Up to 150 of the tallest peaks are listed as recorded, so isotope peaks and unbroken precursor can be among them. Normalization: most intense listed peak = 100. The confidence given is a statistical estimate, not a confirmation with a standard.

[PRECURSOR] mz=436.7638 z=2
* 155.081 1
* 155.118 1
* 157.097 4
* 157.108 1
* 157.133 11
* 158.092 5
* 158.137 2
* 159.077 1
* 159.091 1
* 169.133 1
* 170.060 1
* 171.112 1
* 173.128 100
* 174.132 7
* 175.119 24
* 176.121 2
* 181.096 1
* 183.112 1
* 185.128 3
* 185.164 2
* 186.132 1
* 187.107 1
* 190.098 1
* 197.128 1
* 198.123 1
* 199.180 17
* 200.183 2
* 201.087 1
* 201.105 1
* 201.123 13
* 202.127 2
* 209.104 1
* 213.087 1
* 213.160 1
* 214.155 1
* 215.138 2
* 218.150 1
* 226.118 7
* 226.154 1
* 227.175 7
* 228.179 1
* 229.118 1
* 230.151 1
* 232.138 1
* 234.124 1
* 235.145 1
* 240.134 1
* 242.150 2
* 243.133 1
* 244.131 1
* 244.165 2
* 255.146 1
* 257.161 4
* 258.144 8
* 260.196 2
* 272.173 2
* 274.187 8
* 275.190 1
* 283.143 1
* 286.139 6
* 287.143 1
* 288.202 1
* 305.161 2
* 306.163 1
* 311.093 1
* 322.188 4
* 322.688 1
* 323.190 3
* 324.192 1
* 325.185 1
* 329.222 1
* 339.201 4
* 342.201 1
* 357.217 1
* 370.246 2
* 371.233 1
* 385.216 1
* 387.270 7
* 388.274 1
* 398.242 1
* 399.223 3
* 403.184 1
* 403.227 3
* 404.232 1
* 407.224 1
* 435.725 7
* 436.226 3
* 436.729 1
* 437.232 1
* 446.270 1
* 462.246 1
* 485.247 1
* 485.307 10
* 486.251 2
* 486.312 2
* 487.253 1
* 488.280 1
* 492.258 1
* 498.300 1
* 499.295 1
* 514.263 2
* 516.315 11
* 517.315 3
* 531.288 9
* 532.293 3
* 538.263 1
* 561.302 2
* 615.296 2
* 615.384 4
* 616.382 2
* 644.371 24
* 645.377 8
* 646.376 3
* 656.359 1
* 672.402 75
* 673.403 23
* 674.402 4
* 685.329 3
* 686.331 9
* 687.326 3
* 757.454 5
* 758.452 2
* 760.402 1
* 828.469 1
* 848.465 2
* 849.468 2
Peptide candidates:
1. SIGVELVR (high)
Modifications: none | Calculated monoisotopic mass: 871.5127 Da | Matched intensity: 62% | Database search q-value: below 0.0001 | Protein's organism: Ruegeria pomeroyi
Fragment annotation: internal GV = 157.097, y1-H2O = 157.108, y1-NH3 = 158.092, internal IG = 171.112, a2 = 173.128, a2 iso1 = 174.132, y1 = 175.119, y1 iso1 = 176.121, b2-H2O = 183.112, internal LV-CO = 185.164, b2 = 201.123, b2 iso1 = 202.127, internal LV = 213.160, internal EL-CO = 215.138, internal VE = 229.118, a3 = 230.151, b3-H2O = 240.134, internal EL = 243.133, y2-NH3 = 257.161, b3 = 258.144, y2 = 274.187, y2 iso1 = 275.190, internal GVE = 286.139, internal GVE iso1 = 287.143, internal VEL-H2O = 324.192, b4-H2O = 339.201, internal VEL = 342.201, b4 = 357.217, y3-NH3 = 370.246, y3 = 387.270, y3 iso1 = 388.274, internal IGVE = 399.223, b5 = 486.251, b5 iso1 = 487.253, y4-H2O = 498.300, y4 = 516.315, y4 iso1 = 517.315, y5 = 615.384, y5 iso1 = 616.382, y6 = 672.402, y6 iso1 = 673.403, y6 iso2 = 674.402

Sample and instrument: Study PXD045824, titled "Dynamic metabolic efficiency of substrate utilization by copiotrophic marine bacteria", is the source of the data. Species in the dataset: Alteromonas macleodii and Ruegeria pomeroyi DSS-3. Digestion protease: trypsin. Instrument = Orbitrap Fusion.